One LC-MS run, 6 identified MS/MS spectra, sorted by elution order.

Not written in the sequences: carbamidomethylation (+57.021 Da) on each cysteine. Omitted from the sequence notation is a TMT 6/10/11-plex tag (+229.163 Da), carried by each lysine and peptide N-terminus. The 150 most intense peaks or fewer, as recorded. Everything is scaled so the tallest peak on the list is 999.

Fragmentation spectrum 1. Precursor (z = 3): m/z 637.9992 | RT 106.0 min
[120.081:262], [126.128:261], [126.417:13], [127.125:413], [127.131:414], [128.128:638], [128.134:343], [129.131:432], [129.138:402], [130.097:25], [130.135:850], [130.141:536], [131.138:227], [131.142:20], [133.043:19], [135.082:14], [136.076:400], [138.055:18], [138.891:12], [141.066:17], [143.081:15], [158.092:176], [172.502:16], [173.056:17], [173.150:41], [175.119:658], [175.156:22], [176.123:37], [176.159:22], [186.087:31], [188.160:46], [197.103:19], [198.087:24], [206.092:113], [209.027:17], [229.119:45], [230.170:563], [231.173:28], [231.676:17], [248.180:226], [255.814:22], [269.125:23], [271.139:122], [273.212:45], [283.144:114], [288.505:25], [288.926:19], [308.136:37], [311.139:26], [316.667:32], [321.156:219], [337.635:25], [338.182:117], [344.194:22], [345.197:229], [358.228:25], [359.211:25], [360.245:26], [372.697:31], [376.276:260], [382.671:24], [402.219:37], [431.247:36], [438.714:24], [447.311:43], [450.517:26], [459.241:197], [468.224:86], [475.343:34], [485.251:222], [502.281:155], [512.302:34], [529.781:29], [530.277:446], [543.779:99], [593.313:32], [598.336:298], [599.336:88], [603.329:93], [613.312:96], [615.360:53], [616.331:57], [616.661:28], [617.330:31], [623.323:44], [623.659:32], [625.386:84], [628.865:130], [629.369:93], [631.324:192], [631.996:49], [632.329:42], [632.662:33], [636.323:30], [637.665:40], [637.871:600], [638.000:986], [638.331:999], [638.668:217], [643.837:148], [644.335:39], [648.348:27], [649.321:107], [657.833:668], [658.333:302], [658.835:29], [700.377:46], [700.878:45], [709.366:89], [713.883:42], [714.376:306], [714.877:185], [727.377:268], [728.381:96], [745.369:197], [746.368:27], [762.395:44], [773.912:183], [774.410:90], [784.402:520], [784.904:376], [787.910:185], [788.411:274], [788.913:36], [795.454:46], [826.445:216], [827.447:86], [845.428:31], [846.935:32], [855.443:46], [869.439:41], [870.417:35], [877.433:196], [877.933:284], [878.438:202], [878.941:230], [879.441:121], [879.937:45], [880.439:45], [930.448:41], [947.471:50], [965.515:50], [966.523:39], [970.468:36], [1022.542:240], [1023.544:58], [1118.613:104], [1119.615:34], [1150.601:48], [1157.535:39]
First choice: DGGATNQGRVEIFYR
Confidence: 99%
Modified residues: only the fixed ones
Mass error: -2.3 ppm
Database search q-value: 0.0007
Source protein: Galectin-3-binding protein (LGALS3BP, Q08380)
Identified fragments: 175.119 (y1+), 338.182 (y2+), 485.251 (y3+), 598.336 (y4+), 727.377 (y5+), 826.445 (y6+), 784.402 (y14++), 345.197 (b1+), 402.219 (b2+), 459.241 (b3+), 530.277 (b4+), 631.324 (b5+), 745.369 (b6+), 930.448 (b8+), 543.779 (b9++), 593.313 (b10++), 657.833 (b11++), 714.376 (b12++), 787.910 (b13++), 869.439 (b14++), 158.092 (y1-NH3+), 321.156 (y2-NH3+), 468.224 (y3-NH3+), 709.366 (y5-H2O+), 965.515 (y7-NH3+), 1022.542 (y8-NH3+), 1150.601 (y9-NH3+), 613.312 (b5-H2O+), 649.321 (b11-NH3++), 431.247 (a3+), 502.281 (a4+), 603.329 (a5+), 631.996 (p-H2O+++), 638.000 (p+++), 186.087 (internal-QG), 229.119 (internal-VE), 283.144 (internal-FY-CO), 311.139 (internal-FY), 120.081 (immonium F), 136.076 (immonium Y), 230.170 (tag ion), 126.128 (reporter ion), 127.125 (reporter ion), 127.131 (reporter ion), 128.128 (reporter ion), 128.134 (reporter ion), 129.131 (reporter ion), 129.138 (reporter ion), 130.135 (reporter ion), 130.141 (reporter ion), 131.138 (reporter ion), 131.142 (reporter ion), 176.123 (y1+ isotope), 231.173 (tag ion isotope), 599.336 (y4+ isotope), 632.329 (p-H2O+++ isotope), 632.662 (p-H2O+++ 2nd isotope), 638.331 (p+++ isotope), 638.668 (p+++ 2nd isotope), 658.333 (b11++ isotope), 658.835 (b11++ 2nd isotope), 714.877 (b12++ isotope), 728.381 (y5+ isotope), 746.368 (b6+ isotope), 784.904 (y14++ isotope), 788.411 (b13++ isotope), 788.913 (b13++ 2nd isotope), 827.447 (y6+ isotope), 966.523 (y7-NH3+ isotope), 1023.544 (y8-NH3+ isotope)

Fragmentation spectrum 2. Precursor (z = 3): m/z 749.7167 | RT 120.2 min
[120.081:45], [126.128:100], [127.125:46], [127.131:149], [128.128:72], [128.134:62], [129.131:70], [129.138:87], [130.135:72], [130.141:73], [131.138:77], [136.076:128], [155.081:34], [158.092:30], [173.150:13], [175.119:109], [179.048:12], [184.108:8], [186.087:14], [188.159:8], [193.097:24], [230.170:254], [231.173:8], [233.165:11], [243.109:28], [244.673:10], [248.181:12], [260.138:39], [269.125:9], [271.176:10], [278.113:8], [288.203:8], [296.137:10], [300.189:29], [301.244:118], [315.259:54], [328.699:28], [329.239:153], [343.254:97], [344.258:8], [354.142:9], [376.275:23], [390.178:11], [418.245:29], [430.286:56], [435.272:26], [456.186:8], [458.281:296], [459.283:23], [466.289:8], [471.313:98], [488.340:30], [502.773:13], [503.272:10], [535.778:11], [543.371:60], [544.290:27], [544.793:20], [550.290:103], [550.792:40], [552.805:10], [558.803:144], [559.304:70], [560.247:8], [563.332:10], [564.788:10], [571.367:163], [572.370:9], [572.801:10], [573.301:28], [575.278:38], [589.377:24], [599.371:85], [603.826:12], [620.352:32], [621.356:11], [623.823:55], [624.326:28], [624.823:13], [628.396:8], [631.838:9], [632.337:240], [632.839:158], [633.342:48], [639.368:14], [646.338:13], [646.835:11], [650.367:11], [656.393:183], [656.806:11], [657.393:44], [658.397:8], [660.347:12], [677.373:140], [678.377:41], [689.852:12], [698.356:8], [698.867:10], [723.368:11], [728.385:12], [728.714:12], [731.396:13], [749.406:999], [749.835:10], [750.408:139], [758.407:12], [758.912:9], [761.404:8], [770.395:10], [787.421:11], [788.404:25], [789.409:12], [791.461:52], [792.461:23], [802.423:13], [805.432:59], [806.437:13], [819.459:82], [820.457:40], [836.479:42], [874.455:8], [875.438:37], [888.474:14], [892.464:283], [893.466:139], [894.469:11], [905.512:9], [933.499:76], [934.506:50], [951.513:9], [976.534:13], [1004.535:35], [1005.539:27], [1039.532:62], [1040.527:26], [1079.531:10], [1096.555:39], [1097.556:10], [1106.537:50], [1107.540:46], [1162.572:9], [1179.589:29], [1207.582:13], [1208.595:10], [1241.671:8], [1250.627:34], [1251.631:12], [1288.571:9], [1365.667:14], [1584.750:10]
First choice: LQQGYNAM(ox)GFSQGGQFLR
Confidence: 90%
Modified residues: oxidation on M8
Mass error: +7.9 ppm
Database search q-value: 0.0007
Source protein: Palmitoyl-protein thioesterase 1 (PPT1, P50897)
Identified fragments: 175.119 (y1+), 288.203 (y2+), 435.272 (y3+), 563.332 (y4+), 620.352 (y5+), 677.373 (y6+), 805.432 (y7+), 892.464 (y8+), 1039.532 (y9+), 1096.555 (y10+), 343.254 (b1+), 471.313 (b2+), 599.371 (b3+), 656.393 (b4+), 819.459 (b5+), 933.499 (b6+), 1004.535 (b7+), 158.092 (y1-NH3+), 271.176 (y2-NH3+), 418.245 (y3-NH3+), 660.347 (y6-NH3+), 788.404 (y7-NH3+), 874.455 (y8-H2O+), 875.438 (y8-NH3+), 1079.531 (y10-NH3+), 1179.589 (y11-CH4SO+), 1250.627 (y12-CH4SO+), 1584.750 (y15-CH4SO+), 639.368 (b4-NH3+), 802.423 (b5-NH3+), 315.259 (a1+), 628.396 (a4+), 791.461 (a5+), 186.087 (internal-QG), 243.109 (internal-QGG), 278.113 (internal-YN), 390.178 (internal-GGQF), 120.081 (immonium F), 136.076 (immonium Y), 230.170 (tag ion), 126.128 (reporter ion), 127.125 (reporter ion), 127.131 (reporter ion), 128.128 (reporter ion), 128.134 (reporter ion), 129.131 (reporter ion), 129.138 (reporter ion), 130.135 (reporter ion), 130.141 (reporter ion), 131.138 (reporter ion), 231.173 (tag ion isotope), 344.258 (b1+ isotope), 621.356 (y5+ isotope), 657.393 (b4+ isotope), 658.397 (b4+ 2nd isotope), 678.377 (y6+ isotope), 789.409 (y7-NH3+ isotope), 792.461 (a5+ isotope), 806.437 (y7+ isotope), 820.457 (b5+ isotope), 893.466 (y8+ isotope), 894.469 (y8+ 2nd isotope), 934.506 (b6+ isotope), 1005.539 (b7+ isotope), 1040.527 (y9+ isotope), 1097.556 (y10+ isotope), 1251.631 (y12-CH4SO+ isotope)

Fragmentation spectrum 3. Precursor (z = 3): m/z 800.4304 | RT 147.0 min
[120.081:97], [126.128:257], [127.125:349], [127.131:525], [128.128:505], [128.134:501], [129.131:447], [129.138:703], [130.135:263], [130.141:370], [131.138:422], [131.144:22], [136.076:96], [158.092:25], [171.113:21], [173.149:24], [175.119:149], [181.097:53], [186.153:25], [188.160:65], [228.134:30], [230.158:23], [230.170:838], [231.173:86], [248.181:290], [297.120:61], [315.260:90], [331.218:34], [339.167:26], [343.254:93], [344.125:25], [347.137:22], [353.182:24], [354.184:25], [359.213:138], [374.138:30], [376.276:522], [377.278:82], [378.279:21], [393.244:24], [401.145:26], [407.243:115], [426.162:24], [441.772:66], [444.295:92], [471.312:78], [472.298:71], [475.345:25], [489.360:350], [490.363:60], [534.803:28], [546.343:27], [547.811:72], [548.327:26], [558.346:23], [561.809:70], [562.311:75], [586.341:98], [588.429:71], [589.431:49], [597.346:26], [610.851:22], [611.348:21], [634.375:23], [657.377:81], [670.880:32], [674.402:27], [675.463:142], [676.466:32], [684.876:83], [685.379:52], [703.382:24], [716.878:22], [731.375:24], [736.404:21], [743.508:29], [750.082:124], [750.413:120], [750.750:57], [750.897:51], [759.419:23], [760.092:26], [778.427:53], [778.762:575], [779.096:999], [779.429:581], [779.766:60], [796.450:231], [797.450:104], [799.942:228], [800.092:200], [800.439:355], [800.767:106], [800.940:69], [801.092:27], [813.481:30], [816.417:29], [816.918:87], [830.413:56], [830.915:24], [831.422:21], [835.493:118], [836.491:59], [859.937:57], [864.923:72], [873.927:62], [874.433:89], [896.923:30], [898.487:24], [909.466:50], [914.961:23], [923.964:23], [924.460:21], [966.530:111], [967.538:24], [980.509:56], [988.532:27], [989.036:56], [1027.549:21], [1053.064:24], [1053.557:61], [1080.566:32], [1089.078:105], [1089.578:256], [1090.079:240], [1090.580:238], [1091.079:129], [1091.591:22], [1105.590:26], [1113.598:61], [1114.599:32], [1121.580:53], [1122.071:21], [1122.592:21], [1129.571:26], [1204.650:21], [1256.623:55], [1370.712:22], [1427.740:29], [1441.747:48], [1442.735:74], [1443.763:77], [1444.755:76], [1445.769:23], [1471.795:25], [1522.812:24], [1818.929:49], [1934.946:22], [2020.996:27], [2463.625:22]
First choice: ELNARPM(ox)EVFMCSVLK selected as M+1
Confidence: 95%
Modified residues: oxidation on M7
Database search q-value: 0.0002
Source protein: Small COPII coat GTPase SAR1A (SAR1A, Q9NR31)
Identified fragments: 376.276 (y1+), 489.360 (y2+), 588.429 (y3+), 675.463 (y4+), 835.493 (y5+), 966.530 (y6+), 1113.598 (y7+), 359.213 (b1+), 472.298 (b2+), 586.341 (b3+), 657.377 (b4+), 813.481 (b5+), 407.243 (b5++), 716.878 (b10++), 796.450 (b5-NH3+), 896.923 (b13-H2O++), 331.218 (a1+), 558.346 (a3+), 778.762 (p-CH4SO+++), 800.092 (p+++), 347.137 (internal-CSV), 374.138 (internal-PM(ox)E), 120.081 (immonium F), 230.170 (tag ion), 126.128 (reporter ion), 127.125 (reporter ion), 127.131 (reporter ion), 128.128 (reporter ion), 128.134 (reporter ion), 129.131 (reporter ion), 129.138 (reporter ion), 130.135 (reporter ion), 130.141 (reporter ion), 131.138 (reporter ion), 131.144 (reporter ion), 231.173 (tag ion isotope), 377.278 (y1+ isotope), 378.279 (y1+ 2nd isotope), 490.363 (y2+ isotope), 589.431 (y3+ isotope), 676.466 (y4+ isotope), 779.096 (p-CH4SO+++ isotope), 779.429 (p-CH4SO+++ 2nd isotope), 779.766 (p-CH4SO+++ 3rd isotope), 797.450 (b5-NH3+ isotope), 836.491 (y5+ isotope), 967.538 (y6+ isotope), 1114.599 (y7+ isotope)

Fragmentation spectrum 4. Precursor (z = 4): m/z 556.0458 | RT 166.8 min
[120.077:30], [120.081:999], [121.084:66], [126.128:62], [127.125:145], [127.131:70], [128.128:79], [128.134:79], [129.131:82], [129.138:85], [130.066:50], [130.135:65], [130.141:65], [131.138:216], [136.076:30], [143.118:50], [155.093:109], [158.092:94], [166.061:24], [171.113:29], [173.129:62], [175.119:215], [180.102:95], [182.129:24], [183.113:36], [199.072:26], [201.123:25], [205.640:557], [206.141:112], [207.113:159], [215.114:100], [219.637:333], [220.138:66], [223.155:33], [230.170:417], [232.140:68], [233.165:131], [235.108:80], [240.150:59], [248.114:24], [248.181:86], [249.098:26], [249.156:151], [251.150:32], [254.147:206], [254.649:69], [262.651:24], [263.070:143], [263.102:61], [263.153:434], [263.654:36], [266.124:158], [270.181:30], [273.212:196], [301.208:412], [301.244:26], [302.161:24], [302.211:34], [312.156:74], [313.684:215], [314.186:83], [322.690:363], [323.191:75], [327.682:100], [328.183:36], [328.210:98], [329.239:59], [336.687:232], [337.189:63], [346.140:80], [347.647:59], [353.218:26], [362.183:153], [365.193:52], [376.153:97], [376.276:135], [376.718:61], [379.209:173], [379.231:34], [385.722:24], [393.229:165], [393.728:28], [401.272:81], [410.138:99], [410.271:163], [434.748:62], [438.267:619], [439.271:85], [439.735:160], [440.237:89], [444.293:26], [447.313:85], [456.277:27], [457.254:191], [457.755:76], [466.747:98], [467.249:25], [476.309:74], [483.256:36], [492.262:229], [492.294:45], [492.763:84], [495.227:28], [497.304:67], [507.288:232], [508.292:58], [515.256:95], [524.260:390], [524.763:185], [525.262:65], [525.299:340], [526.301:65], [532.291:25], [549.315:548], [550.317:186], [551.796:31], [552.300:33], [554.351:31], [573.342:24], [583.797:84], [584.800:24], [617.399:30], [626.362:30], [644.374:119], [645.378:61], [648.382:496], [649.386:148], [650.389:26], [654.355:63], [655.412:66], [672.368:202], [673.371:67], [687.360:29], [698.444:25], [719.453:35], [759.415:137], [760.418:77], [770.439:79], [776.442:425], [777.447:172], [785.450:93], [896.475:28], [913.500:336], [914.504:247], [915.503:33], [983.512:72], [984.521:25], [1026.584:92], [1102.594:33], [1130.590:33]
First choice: AHSFLM(ox)DFIHQVGLFGR selected as M+1
Confidence: 99%
Modified residues: oxidation on M6
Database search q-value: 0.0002
Source protein: Nuclear pore complex protein Nup133 (NUP133, Q8WUM0)
Identified fragments: 175.119 (y1+), 232.140 (y2+), 379.209 (y3+), 492.294 (y4+), 549.315 (y5+), 648.382 (y6+), 776.442 (y7+), 913.500 (y8+), 457.254 (y8++), 1026.584 (y9+), 301.208 (b1+), 438.267 (b2+), 219.637 (b2++), 525.299 (b3+), 263.153 (b3++), 672.368 (b4+), 336.687 (b4++), 785.450 (b5+), 393.229 (b5++), 466.747 (b6++), 524.260 (b7++), 158.092 (y1-NH3+), 215.114 (y2-NH3+), 362.183 (y3-NH3+), 532.291 (y5-NH3+), 759.415 (y7-NH3+), 896.475 (y8-NH3+), 507.288 (b3-H2O+), 254.147 (b3-H2O++), 654.355 (b4-H2O+), 327.682 (b4-H2O++), 983.512 (b7-CH4SO+), 515.256 (b7-H2O++), 1130.590 (b8-CH4SO+), 273.212 (a1+), 410.271 (a2+), 497.304 (a3+), 644.374 (a4+), 143.118 (internal-GL-CO), 171.113 (internal-GL), 207.113 (internal-SF-CO), 223.155 (internal-IH-CO), 235.108 (internal-SF), 251.150 (internal-IH), 263.070 (internal-M(ox)D), 263.102 (internal-DF), 266.124 (internal-HQ), 270.181 (internal-VGL), 365.193 (internal-HQV), 376.153 (internal-LM(ox)D), 410.138 (internal-M(ox)DF), 495.227 (internal-SFLM(ox)), 120.081 (immonium F), 230.170 (tag ion), 126.128 (reporter ion), 127.125 (reporter ion), 127.131 (reporter ion), 128.128 (reporter ion), 128.134 (reporter ion), 129.131 (reporter ion), 129.138 (reporter ion), 130.135 (reporter ion), 130.141 (reporter ion), 131.138 (reporter ion), 121.084 (immonium F isotope), 220.138 (b2++ isotope), 254.649 (b3-H2O++ isotope), 263.654 (b3++ isotope), 302.211 (b1+ isotope), 328.183 (b4-H2O++ isotope), 337.189 (b4++ isotope), 393.728 (b5++ isotope), 439.271 (b2+ isotope), 457.755 (y8++ isotope), 467.249 (b6++ isotope), 508.292 (b3-H2O+ isotope), 524.763 (b7++ isotope), 525.262 (b7++ 2nd isotope), 526.301 (b3+ isotope), 550.317 (y5+ isotope), 645.378 (a4+ isotope), 649.386 (y6+ isotope), 650.389 (y6+ 2nd isotope), 673.371 (b4+ isotope), 760.418 (y7-NH3+ isotope), 777.447 (y7+ isotope), 914.504 (y8+ isotope), 915.503 (y8+ 2nd isotope), 984.521 (b7-CH4SO+ isotope)

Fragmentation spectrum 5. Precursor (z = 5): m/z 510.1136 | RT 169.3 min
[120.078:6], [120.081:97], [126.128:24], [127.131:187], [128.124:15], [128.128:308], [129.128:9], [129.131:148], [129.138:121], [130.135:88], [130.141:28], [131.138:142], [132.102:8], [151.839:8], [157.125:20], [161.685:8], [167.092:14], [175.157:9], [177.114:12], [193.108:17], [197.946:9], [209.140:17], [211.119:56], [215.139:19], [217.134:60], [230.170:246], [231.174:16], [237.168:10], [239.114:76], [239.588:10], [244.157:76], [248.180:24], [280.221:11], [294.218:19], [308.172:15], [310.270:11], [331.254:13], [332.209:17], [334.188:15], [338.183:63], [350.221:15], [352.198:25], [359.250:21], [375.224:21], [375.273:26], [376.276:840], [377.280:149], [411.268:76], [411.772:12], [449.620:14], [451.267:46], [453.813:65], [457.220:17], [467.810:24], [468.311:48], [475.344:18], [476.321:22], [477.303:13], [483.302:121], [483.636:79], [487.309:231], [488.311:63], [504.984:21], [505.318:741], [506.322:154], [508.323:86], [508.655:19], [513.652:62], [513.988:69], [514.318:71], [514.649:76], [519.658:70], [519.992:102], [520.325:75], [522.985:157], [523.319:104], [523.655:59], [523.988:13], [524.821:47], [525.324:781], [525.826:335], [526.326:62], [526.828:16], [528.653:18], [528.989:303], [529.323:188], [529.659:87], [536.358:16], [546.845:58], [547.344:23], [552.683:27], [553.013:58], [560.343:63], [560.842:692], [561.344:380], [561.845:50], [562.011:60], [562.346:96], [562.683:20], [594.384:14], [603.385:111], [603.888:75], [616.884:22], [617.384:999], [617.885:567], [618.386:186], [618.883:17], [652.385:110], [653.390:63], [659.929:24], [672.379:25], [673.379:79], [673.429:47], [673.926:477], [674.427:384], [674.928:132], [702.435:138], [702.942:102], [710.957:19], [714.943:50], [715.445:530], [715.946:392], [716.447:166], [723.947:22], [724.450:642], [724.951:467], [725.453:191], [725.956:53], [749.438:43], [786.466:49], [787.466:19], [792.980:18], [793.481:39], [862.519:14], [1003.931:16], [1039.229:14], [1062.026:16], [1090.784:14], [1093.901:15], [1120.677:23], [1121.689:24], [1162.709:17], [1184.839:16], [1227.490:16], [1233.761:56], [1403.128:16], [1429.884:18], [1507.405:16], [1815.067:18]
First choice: KFSLDALITHVLPFEK selected as M+1
Confidence: 99%
Modified residues: only the fixed ones
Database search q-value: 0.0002
Identified fragments: 376.276 (y1+), 505.318 (y2+), 652.385 (y3+), 749.438 (y4+), 375.224 (y4++), 862.519 (y5+), 294.218 (b1++), 411.268 (b3++), 467.810 (b4++), 525.324 (b5++), 1120.677 (b6+), 560.842 (b6++), 1233.761 (b7+), 617.384 (b7++), 673.926 (b8++), 724.450 (b9++), 792.980 (b10++), 528.989 (b10+++), 562.011 (b11+++), 359.250 (y1-NH3+), 487.309 (y2-H2O+), 244.157 (y2-H2O++), 1429.884 (b9-H2O+), 715.445 (b9-H2O++), 211.119 (internal-TH-CO), 215.139 (internal-IT), 239.114 (internal-TH), 334.188 (internal-ITH-H2O), 338.183 (internal-THV), 350.221 (internal-HVL), 352.198 (internal-ITH), 451.267 (internal-ITHV), 120.081 (immonium F), 230.170 (tag ion), 126.128 (reporter ion), 127.131 (reporter ion), 128.124 (reporter ion), 128.128 (reporter ion), 129.128 (reporter ion), 129.131 (reporter ion), 129.138 (reporter ion), 130.135 (reporter ion), 130.141 (reporter ion), 131.138 (reporter ion), 231.174 (tag ion isotope), 377.280 (y1+ isotope), 411.772 (b3++ isotope), 468.311 (b4++ isotope), 488.311 (y2-H2O+ isotope), 506.322 (y2+ isotope), 525.826 (b5++ isotope), 526.326 (b5++ 2nd isotope), 526.828 (b5++ 3rd isotope), 529.323 (b10+++ isotope), 529.659 (b10+++ 2nd isotope), 561.344 (b6++ isotope), 561.845 (b6++ 2nd isotope), 562.346 (b11+++ isotope), 562.683 (b11+++ 2nd isotope), 617.885 (b7++ isotope), 618.386 (b7++ 2nd isotope), 618.883 (b7++ 3rd isotope), 653.390 (y3+ isotope), 674.427 (b8++ isotope), 674.928 (b8++ 2nd isotope), 715.946 (b9-H2O++ isotope), 716.447 (b9-H2O++ 2nd isotope), 724.951 (b9++ isotope), 725.453 (b9++ 2nd isotope), 725.956 (b9++ 3rd isotope), 793.481 (b10++ isotope), 1121.689 (b6+ isotope)

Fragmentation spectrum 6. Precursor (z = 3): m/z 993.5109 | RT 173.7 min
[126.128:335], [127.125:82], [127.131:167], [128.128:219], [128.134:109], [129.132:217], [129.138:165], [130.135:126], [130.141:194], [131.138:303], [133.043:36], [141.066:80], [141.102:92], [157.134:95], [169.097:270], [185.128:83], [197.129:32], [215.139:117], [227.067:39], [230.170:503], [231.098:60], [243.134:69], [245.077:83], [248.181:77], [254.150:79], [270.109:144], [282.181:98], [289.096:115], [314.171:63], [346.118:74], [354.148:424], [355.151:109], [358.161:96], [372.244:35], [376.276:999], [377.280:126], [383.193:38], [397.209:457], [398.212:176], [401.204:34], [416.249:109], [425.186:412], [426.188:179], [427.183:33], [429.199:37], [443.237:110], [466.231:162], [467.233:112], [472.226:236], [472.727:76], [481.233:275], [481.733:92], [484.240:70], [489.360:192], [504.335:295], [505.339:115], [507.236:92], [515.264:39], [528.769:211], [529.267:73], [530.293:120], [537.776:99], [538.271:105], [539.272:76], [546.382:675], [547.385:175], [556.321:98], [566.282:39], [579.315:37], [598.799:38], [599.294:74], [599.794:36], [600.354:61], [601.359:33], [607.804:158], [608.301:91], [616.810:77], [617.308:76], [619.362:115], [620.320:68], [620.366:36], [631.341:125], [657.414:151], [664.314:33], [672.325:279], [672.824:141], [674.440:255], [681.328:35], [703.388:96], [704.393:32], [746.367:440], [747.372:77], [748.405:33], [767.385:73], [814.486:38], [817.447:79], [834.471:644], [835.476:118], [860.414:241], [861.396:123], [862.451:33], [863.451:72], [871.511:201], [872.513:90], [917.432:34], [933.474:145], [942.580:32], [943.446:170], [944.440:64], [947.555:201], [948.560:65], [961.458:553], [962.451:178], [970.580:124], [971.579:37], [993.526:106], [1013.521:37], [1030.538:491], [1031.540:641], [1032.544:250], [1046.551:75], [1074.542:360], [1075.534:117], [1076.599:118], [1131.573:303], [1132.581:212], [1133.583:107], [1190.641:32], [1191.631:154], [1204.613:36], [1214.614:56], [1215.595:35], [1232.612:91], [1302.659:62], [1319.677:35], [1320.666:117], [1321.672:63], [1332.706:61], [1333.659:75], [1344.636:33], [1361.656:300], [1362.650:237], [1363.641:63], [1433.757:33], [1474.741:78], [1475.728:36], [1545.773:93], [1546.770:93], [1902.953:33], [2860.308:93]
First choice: WNTDNTLGTEIAIEDQ(deam)ICQGLK
Confidence: 99%
Modified residues: deamidation on Q16
Mass error: +0.0 ppm
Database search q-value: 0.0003
Source protein: Non-selective voltage-gated ion channel VDAC2 (VDAC2, P45880)
Identified fragments: 376.276 (y1+), 489.360 (y2+), 546.382 (y3+), 674.440 (y4+), 834.471 (y5+), 947.555 (y6+), 1076.599 (y7+), 1191.631 (y8+), 1320.666 (y9+), 1433.757 (y10+), 416.249 (b1+), 530.293 (b2+), 631.341 (b3+), 746.367 (b4+), 860.414 (b5+), 961.458 (b6+), 1074.542 (b7+), 1131.573 (b8+), 1232.612 (b9+), 1361.656 (b10+), 1474.741 (b11+), 1545.773 (b12+), 657.414 (y4-NH3+), 817.447 (y5-NH3+), 1302.659 (y9-H2O+), 943.446 (b6-H2O+), 1215.595 (b9-NH3+), 1344.636 (b10-NH3+), 1046.551 (a7+), 1204.613 (a9+), 1333.659 (a10+), 157.134 (internal-IA-CO), 185.128 (internal-IA), 197.129 (internal-TL-H2O), 215.139 (internal-TL), 227.067 (internal-ED-H2O), 231.098 (internal-TE), 243.134 (internal-EI), 245.077 (internal-ED), 289.096 (internal-CQ), 314.171 (internal-EIA), 346.118 (internal-CQG), 358.161 (internal-IED), 401.204 (internal-LGTE), 429.199 (internal-AIED), 133.043 (immonium C(cam)), 230.170 (tag ion), 126.128 (reporter ion), 127.125 (reporter ion), 127.131 (reporter ion), 128.128 (reporter ion), 128.134 (reporter ion), 129.132 (reporter ion), 129.138 (reporter ion), 130.135 (reporter ion), 130.141 (reporter ion), 131.138 (reporter ion), 377.280 (y1+ isotope), 547.385 (y3+ isotope), 747.372 (b4+ isotope), 835.476 (y5+ isotope), 948.560 (y6+ isotope), 1132.581 (b8+ isotope), 1133.583 (b8+ 2nd isotope), 1321.672 (y9+ isotope), 1362.650 (b10+ isotope), 1546.770 (b12+ isotope)

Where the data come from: The material is from Homo sapiens. Enzymatic digestion was performed using trypsin. Acquisition details: instrument Q Exactive, fragmentation HCD.